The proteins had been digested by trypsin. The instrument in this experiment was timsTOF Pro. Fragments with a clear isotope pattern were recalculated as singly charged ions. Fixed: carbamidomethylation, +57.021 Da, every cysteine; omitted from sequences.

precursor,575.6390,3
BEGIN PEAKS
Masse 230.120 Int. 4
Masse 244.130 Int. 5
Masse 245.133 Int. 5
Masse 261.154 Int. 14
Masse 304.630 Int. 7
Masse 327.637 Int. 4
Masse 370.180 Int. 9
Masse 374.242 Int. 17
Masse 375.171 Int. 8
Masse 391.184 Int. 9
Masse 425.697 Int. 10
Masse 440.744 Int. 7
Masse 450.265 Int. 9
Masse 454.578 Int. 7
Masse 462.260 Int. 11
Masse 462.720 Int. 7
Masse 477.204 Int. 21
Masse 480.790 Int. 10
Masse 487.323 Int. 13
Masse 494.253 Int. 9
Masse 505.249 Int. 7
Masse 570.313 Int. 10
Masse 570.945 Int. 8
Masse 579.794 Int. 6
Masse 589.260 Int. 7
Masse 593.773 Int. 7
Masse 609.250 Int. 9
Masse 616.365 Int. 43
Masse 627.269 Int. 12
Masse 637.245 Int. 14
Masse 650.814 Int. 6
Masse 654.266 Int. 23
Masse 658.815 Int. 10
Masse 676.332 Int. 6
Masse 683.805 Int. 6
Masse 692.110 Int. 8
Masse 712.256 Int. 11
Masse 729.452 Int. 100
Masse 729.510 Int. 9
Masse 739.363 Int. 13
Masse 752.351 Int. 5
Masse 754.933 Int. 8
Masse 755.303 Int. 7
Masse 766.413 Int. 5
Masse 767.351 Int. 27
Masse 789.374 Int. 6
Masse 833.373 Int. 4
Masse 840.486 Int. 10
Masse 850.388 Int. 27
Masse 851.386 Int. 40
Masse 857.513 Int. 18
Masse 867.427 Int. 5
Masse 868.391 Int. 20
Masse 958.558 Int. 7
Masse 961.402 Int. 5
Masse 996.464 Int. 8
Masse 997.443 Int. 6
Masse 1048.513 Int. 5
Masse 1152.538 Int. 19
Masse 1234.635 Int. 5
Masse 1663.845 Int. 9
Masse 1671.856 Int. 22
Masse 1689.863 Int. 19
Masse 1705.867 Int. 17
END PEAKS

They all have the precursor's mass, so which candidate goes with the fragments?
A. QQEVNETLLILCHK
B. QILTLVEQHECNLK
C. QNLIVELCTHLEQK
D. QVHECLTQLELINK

D fits best. Tally of matched b and y ions: 0 for A, 2 for B, 0 for C and 13 for D.

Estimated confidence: 0.99
Peaks accounted for: 244.130: y2-NH3, 261.154: y2, 327.637: b5^2+, 374.242: y3, 375.171: b6-H2O^2+, 425.697: b7-H2O^2+, 477.204: b4-NH3, 487.323: y4, 616.365: y5, 637.245: b5-NH3, 654.266: b5, 676.332: b11^2+, 729.452: y6, 767.351: b6, 840.486: y7-NH3, 850.388: b7-H2O, 857.513: y7, 868.391: b7, 958.558: y8, 996.464: b8